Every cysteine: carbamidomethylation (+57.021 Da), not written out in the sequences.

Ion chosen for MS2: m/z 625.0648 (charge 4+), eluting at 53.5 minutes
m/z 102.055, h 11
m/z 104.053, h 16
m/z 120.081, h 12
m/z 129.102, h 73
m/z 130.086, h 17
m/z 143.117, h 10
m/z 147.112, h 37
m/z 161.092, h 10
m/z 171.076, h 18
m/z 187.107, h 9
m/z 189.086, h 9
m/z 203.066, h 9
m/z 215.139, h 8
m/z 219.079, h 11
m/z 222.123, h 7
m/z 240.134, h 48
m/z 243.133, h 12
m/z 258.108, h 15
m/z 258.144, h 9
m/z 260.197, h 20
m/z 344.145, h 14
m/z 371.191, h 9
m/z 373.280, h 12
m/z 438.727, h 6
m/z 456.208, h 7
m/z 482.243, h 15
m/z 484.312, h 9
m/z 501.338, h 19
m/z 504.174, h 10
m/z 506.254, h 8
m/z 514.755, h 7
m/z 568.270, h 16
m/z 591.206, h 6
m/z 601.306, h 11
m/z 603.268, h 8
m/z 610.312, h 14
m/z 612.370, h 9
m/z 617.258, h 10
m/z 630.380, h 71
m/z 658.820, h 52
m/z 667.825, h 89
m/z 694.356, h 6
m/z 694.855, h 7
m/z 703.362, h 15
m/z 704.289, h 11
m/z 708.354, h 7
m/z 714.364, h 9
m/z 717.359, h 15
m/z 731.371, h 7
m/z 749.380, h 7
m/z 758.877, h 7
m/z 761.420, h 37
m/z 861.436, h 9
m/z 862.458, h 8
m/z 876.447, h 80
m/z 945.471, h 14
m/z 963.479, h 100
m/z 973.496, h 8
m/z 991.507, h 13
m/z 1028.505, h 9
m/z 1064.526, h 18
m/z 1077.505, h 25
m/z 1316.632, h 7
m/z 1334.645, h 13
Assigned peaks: y1 = 147.112; y2 = 260.197; y3 = 373.280; y4 = 501.338; y5 = 630.380; y6 = 761.420; y7 = 876.447; y7(2+) = 438.727; y8 = 963.479; y8(2+) = 482.243; y9 = 1064.526; b2 = 258.144; b6 = 749.380; b7 = 862.458; b8 = 991.507; b10(2+) = 610.312; b11 = 1334.645; b11(2+) = 667.825; b12(2+) = 717.359; y1-H2O = 129.102; y1-NH3 = 130.086; y4-NH3 = 484.312; y5-H2O = 612.370; y8-H2O = 945.471; b2-H2O = 240.134; b4-H2O = 456.208; b6-H2O = 731.371; b8-H2O = 973.496; b10-H2O(2+) = 601.306; b11-H2O = 1316.632; b11-H2O(2+) = 658.820; b12-H2O(2+) = 708.354; b13-H2O(2+) = 758.877; a1 = 102.055; int TS-CO = 161.092; int TS-H2O = 171.076; int TS = 189.086; int SN[+0.9840] = 203.066; int LE-CO = 215.139; int LE = 243.133; int EQ = 258.108; int LDD = 344.145; int EQI = 371.191; int N[+0.9840]MEQ = 504.174; immonium M = 104.053; immonium F = 120.081
Proposed sequence: EKSEFKLELDDVTSN[+0.9840]MEQIIK
Probability: 99%
Matched intensity: 85%
Backbone bonds with an ion: 15 of 20
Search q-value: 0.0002
Neutral mass: 2496.230 Da

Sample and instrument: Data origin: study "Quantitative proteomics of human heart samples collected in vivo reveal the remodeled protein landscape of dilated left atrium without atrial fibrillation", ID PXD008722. The sample material stems from Homo sapiens. The sample: material: right atrium biopsy; clinical group: mitral valve regurgitation; fraction: 12. Digestion was done with trypsin. Instrument: Q Exactive, HCD.